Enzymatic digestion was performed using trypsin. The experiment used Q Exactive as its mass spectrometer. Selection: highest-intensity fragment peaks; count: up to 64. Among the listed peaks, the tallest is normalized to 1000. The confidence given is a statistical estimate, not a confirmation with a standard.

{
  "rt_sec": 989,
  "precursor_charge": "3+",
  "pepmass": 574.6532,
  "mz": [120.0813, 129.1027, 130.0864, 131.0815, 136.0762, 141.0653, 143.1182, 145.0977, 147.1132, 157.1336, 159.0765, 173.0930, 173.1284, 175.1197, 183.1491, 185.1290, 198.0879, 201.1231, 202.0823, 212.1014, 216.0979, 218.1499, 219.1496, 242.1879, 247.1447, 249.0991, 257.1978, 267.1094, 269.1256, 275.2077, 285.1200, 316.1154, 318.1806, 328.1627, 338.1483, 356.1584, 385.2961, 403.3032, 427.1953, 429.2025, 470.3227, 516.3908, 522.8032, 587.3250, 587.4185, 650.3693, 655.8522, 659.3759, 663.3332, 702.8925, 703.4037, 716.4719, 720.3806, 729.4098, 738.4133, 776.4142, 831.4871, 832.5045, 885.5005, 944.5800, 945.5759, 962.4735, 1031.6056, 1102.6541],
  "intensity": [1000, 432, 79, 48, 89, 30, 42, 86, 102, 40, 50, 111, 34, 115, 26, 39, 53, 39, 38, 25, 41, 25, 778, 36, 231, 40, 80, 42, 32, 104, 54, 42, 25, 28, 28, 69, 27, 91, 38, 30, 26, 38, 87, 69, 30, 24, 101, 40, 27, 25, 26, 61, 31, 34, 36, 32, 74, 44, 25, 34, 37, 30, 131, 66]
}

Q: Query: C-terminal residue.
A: Residue: lysine (K).

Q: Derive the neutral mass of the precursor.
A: Result 1720.938 Da; calc: (m/z − 1.00728) × 3.

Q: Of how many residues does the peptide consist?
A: The peptide is 17 residues long.

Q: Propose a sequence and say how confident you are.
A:
* FVASGGTASLDEAIKKK, probability 0.99

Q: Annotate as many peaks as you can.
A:
mz,ion
120.0813,imm(F)
129.1027,y(1)-H2O
130.0864,y(1)-NH3
131.0815,internal AS-CO
141.0653,internal AS-H2O
145.0977,internal TA-CO
147.1132,y(1)
157.1336,internal AI-CO
159.0765,internal AS
173.0930,internal TA
173.1284,internal SL-CO
185.1290,internal AI
198.0879,internal ASG-H2O
201.1231,internal SL
202.0823,internal SGG
216.0979,internal ASG
219.1496,a(2)
242.1879,internal IK
247.1447,b(2)
257.1978,y(2)-H2O
275.2077,y(2)
316.1154,internal DEA
318.1806,b(3)
385.2961,y(3)-H2O
403.3032,y(3)
429.2025,internal LDEA
516.3908,y(4)
587.4185,y(5)
650.3693,y(13)-H2O++
659.3759,y(13)++
702.8925,y(14)++
716.4719,y(6)
729.4098,y(15)-H2O++
738.4133,y(15)++
831.4871,y(7)
944.5800,y(8)
945.5759,y(8) isotope
1031.6056,y(9)
1102.6541,y(10)

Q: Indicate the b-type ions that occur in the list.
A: b2 and b3.

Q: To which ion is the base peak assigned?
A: The signal at m/z 120.0813 corresponds to imm(F), namely the immonium ion of phenylalanine.

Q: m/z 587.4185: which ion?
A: m/z 587.4185 is labelled y(5), which refers to the last 5 residues (AIKKK), charge 1+.

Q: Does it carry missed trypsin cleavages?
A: The missed-cleavage count is 2, with no cut after K15 and K16.